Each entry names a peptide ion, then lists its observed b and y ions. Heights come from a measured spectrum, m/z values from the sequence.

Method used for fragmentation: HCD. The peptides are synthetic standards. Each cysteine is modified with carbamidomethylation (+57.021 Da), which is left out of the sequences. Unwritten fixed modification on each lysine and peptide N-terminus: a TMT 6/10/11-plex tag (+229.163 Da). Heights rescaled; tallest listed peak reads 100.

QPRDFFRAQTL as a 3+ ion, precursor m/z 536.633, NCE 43
120.081 = 58 F immonium
132.102 = 29 y1
233.150 = 19 y2
306.195 = 19 b3^2
358.229 = 100 b1
363.708 = 57 b4^2
437.243 = 31 b5^2
455.282 = 7 b2
510.777 = 27 b6^2
588.346 = 5 y5
624.346 = 39 b8^2
625.836 = 15 y10^2
735.415 = 9 y6
882.483 = 16 y7
997.510 = 10 y8
1020.546 = 3 b6

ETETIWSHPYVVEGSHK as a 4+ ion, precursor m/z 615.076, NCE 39
257.171 = 43 y2^2
300.687 = 11 y3^2
329.198 = 18 y4^2
359.213 = 12 b1
376.276 = 100 y1
393.719 = 10 y5^2
415.566 = 7 y9^3
443.253 = 15 y6^2
460.260 = 5 b2
461.252 = 7 y10^3
492.787 = 17 y7^2
513.335 = 34 y2
574.319 = 15 y8^2
589.303 = 29 b3
600.367 = 14 y3
607.306 = 11 b8^2
622.845 = 58 y9^2
657.388 = 42 y4
690.351 = 75 b4
737.364 = 15 b10^2
786.431 = 42 y5
786.898 = 16 b11^2
803.435 = 63 b5
836.433 = 8 b12^2
885.499 = 33 y6
929.465 = 11 b14^2
984.568 = 11 y7
989.514 = 16 b6
1076.546 = 30 b7
1213.605 = 5 b8
1244.684 = 11 y9

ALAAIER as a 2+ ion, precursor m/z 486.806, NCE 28
175.119 = 100 y1
301.207 = 20 b1
304.162 = 3 y2
414.291 = 15 b2
417.246 = 1 y3
485.328 = 20 b3
488.283 = 5 y4
556.366 = 52 b4
669.450 = 30 b5
672.404 = 12 y6
798.492 = 32 b6

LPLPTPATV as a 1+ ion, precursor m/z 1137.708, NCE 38
219.134 = 13 y2
290.171 = 2 y3
343.254 = 100 b1
387.224 = 44 y4
440.307 = 35 b2
488.271 = 4 y5
553.391 = 41 b3
585.324 = 9 y6
650.444 = 1 b4
698.408 = 2 y7
751.492 = 6 b5
795.461 = 2 y8

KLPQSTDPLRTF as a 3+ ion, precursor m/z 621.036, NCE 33
166.086 = 1 y1
267.134 = 2 y2
294.218 = 7 b1^2
350.760 = 11 b2^2
399.286 = 1 b3^2
463.315 = 8 b4^2
506.831 = 4 b5^2
557.355 = 3 b6^2
581.299 = 1 y10^2
587.428 = 4 b1
614.869 = 100 b7^2
633.372 = 60 y5
663.395 = 2 b8^2
700.512 = 3 b2
719.937 = 3 b9^2
936.479 = 3 y8
1161.590 = 5 y10

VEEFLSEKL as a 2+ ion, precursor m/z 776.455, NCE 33
329.239 = 82 b1
458.281 = 58 b2
489.360 = 57 y2
587.324 = 67 b3
618.402 = 29 y3
705.434 = 74 y4
710.908 = 100 b8^2
734.392 = 48 b4
818.518 = 36 y5
847.476 = 44 b5
934.508 = 18 b6
965.587 = 43 y6
1063.551 = 34 b7
1094.630 = 35 y7
1223.672 = 64 y8

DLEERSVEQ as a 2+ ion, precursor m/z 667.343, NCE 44
147.076 = 35 y1
276.119 = 3 y2
345.197 = 100 b1
436.737 = 27 b5^2
458.281 = 47 b2
480.253 = 6 b6^2
529.788 = 3 b7^2
587.324 = 75 b3
594.309 = 7 b8^2
618.321 = 12 y5
716.366 = 30 b4
747.363 = 16 y6
872.468 = 3 b5
876.406 = 3 y7
989.490 = 16 y8

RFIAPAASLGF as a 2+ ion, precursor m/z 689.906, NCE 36
166.086 = 18 y1
223.108 = 22 y2
336.192 = 3 y3
386.271 = 6 b1
407.760 = 13 b5^2
443.279 = 36 b6^2
478.798 = 60 b7^2
522.314 = 100 b8^2
533.340 = 4 b2
578.856 = 13 b9^2
607.366 = 18 b10^2
646.424 = 7 b3
662.351 = 3 y7
717.461 = 19 b4
814.514 = 2 b5
885.551 = 19 b6
956.588 = 18 b7
1043.620 = 42 b8
1156.704 = 4 b9
1213.725 = 4 b10

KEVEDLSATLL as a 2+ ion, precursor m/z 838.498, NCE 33
245.186 = 10 y2
346.234 = 2 y3
530.308 = 63 b5^2
586.850 = 26 b6^2
630.366 = 53 b7^2
665.885 = 68 b8^2
716.408 = 100 b9^2
772.950 = 15 b10^2
815.539 = 1 b3
944.582 = 1 b4
1059.609 = 5 b5
1172.693 = 3 b6
1259.725 = 3 b7
1330.762 = 3 b8
1431.810 = 1 b9

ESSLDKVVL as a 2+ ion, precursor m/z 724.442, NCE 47
231.170 = 15 y2
359.213 = 58 b1
446.245 = 30 b2
533.277 = 38 b3
559.827 = 31 b6^2
609.361 = 8 b7^2
646.361 = 18 b4
658.895 = 2 b8^2
687.497 = 18 y4
761.388 = 100 b5
802.524 = 4 y5

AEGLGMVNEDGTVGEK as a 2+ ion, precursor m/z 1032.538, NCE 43
301.207 = 71 b1
376.276 = 72 y1
430.250 = 82 b2
487.271 = 86 b3
505.318 = 17 y2
562.340 = 65 y3
600.355 = 44 b4
657.377 = 100 b5
661.408 = 19 y4
762.456 = 6 y5
788.417 = 48 b6
819.477 = 31 y6
887.486 = 14 b7
934.504 = 8 y7
1001.529 = 10 b8
1063.547 = 3 y8
1130.571 = 4 b9
1177.590 = 3 y9
1245.598 = 7 b10
1276.658 = 1 y10
1302.620 = 1 b11
1403.667 = 2 b12

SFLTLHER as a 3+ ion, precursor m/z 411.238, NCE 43
175.119 = 55 y1
221.114 = 23 y3^2
277.656 = 2 y4^2
304.162 = 31 y2
317.202 = 100 b1
441.220 = 35 y3
464.271 = 88 b2
554.305 = 12 y4
577.355 = 22 b3
655.352 = 7 y5
678.402 = 4 b4